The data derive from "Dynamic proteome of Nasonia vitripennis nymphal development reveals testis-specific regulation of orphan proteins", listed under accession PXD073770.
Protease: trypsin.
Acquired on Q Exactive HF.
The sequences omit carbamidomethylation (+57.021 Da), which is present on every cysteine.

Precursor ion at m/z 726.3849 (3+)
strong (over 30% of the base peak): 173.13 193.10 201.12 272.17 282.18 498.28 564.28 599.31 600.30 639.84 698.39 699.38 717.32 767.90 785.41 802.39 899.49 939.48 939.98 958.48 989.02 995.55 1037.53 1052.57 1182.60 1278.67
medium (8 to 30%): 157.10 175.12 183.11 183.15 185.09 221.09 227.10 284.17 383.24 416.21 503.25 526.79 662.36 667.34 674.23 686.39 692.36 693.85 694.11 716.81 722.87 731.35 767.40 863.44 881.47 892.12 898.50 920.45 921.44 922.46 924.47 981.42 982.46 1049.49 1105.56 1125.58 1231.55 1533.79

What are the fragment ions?
* 284.17 = y2
* 383.24 = y3
* 599.31 = y5
* 698.39 = y6
* 785.41 = y7
* 898.50 = y8
* 995.55 = y9
* 1052.57 = y10
* 526.79 = y10^2+
* 1278.67 = y12
* 639.84 = y12^2+
* 1533.79 = y15
* 767.40 = y15^2+
* 939.48 = y18^2+
* 989.02 = y19^2+
* 201.12 = b2
* 899.49 = b9
* 1125.58 = b11
* 1182.60 = b12
* 183.11 = b2-18
* 282.18 = b3-18
* 881.47 = b9-18
* 173.13 = a2
* 157.10 = PS-28 internal
* 185.09 = PS internal
* 227.10 = PE internal
* 767.90 = y15^2+ iso1
* 939.98 = y18^2+ iso1

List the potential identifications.
  VTVTDKPSAPEGPLSVTDVHK, very strong

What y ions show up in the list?
y2, y3, y5, y6, y7, y8, y9, y10, y12, y15, y18 and y19.

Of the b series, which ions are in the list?
b2, b9, b11 and b12.

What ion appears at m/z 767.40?
mz=767.40; ion=y15^2+; description=the last 15 residues (PSAPEGPLSVTDVHK), charge 2+